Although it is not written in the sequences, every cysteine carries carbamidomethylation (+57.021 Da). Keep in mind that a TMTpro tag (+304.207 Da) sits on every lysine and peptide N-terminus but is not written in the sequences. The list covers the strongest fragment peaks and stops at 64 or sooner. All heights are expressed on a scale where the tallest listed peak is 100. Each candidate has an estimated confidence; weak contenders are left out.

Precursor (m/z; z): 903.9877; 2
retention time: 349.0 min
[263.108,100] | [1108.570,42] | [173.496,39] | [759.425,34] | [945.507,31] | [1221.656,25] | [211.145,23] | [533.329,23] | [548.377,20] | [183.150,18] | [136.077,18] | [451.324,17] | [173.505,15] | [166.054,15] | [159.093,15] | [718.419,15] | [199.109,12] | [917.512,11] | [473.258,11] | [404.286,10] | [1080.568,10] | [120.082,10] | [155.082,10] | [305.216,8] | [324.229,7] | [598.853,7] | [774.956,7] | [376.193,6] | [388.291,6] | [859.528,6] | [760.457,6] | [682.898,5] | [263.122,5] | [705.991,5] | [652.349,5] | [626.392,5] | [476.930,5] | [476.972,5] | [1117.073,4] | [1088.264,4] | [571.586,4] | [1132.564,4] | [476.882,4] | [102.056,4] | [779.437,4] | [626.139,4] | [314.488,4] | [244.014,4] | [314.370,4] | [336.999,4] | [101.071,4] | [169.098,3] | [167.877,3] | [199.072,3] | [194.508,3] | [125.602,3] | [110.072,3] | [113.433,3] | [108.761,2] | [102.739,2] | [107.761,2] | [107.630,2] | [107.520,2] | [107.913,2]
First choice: VEPEWYIPIIPM[Oxidation]
Confidence in the match: 0.98
Mods: oxidation on M12; Explained intensity: 58%; Cleavages seen: 9 of 11; Cleavage: one end was not made by the enzyme
Fragment annotation:
m/z 263.108: y2
m/z 1108.570: b6
m/z 759.425: b4
m/z 945.507: b5
m/z 1221.656: b7
m/z 211.145: internal IP
m/z 533.329: b2
m/z 183.150: internal IP-CO
m/z 136.077: immonium Y
m/z 166.054: y1
m/z 159.093: immonium W
m/z 199.109: y2-CH4SO
m/z 917.512: a5
m/z 404.286: b1
m/z 305.216: intact tag
m/z 324.229: internal IPI
m/z 376.193: y3
m/z 102.056: immonium E

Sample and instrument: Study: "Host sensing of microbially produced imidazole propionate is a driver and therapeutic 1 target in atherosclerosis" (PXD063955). Organism: Mus musculus. Digestion was done with trypsin. Instrument: Orbitrap Fusion; fragmentation: HCD.